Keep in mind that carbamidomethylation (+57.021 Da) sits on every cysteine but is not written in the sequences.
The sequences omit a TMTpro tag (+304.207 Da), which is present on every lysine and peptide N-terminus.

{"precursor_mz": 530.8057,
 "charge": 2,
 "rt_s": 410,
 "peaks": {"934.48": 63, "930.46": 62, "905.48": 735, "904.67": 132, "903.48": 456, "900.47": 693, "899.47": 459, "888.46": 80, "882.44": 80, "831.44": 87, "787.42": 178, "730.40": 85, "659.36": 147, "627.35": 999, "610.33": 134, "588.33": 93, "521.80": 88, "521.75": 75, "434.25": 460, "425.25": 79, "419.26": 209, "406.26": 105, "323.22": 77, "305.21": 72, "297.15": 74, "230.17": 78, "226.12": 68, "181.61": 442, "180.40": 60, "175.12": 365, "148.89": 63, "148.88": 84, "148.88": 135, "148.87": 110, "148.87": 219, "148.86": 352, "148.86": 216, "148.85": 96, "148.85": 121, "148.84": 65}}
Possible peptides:
1. EPGAAGVR (99%)
Bonds covered: 6 of 7; From protein: Nucleolar complex protein 4 homolog (NOC4L, Q9BVI4); Protein positions: 4-11; Neutral mass: 1059.597 Da; Order taken from the database: P2-G3
Explained peaks:
  175.12 y1+
  226.12 int(PGA)
  297.15 int(PGAA)
  305.21 intact tag
  406.26 a1+
  434.25 b1+
  521.80 precursor-H2O++
  588.33 b3+
  610.33 y7-NH3+
  627.35 y7+
  659.36 b4+
  730.40 b5+
  787.42 b6+

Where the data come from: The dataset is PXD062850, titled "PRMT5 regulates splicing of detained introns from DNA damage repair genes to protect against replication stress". Species sampled: Homo sapiens. Conditions of this sample: material: Merkel cell carcinoma cells. The protease used was trypsin. The instrument was Orbitrap Eclipse, and the fragmentation method was HCD.